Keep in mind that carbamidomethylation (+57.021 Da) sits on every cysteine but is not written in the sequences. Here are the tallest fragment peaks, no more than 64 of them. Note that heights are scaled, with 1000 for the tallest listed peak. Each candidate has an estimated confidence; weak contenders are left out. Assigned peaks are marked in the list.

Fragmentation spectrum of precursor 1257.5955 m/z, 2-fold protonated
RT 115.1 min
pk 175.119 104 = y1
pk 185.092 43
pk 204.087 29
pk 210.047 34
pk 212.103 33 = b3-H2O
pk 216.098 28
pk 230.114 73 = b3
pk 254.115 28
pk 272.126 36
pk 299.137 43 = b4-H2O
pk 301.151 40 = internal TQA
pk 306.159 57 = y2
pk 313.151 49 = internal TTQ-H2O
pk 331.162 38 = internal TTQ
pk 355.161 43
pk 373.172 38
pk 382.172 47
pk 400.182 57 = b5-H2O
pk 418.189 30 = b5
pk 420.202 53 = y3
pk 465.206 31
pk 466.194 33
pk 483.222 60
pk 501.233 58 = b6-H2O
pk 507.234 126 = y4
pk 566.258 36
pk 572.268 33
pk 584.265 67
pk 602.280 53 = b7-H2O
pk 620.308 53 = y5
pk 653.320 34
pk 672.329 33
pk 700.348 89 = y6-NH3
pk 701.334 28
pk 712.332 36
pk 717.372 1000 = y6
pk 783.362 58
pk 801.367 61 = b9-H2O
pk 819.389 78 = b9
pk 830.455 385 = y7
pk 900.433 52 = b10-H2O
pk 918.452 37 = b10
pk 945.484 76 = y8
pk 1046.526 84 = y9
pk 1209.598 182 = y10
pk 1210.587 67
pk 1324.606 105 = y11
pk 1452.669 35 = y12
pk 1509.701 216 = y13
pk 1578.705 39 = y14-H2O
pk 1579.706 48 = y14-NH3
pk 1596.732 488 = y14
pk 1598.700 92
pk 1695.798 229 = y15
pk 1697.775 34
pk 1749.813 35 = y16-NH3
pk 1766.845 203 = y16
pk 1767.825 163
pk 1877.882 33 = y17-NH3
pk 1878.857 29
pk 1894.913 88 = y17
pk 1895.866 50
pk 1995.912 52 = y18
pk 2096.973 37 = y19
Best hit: GATSTTTQAVSGQDYTDIPLSNMR (confidence 98%)
Elemental formula: C103H168N30O41S
Theoretical neutral mass: 2513.1704 Da
Mass error: +2.4 ppm
Matched intensity: 79%
Observed mass: 2513.176 Da
Order not shown by the fragments: G1-T3, S4-T5

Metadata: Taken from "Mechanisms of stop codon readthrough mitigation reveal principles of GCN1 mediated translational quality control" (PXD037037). Organisms in this study: Caenorhabditis elegans and Homo sapiens. Proteins were cut into peptides with trypsin. Fragmentation by HCD; spectra measured on Q Exactive HF.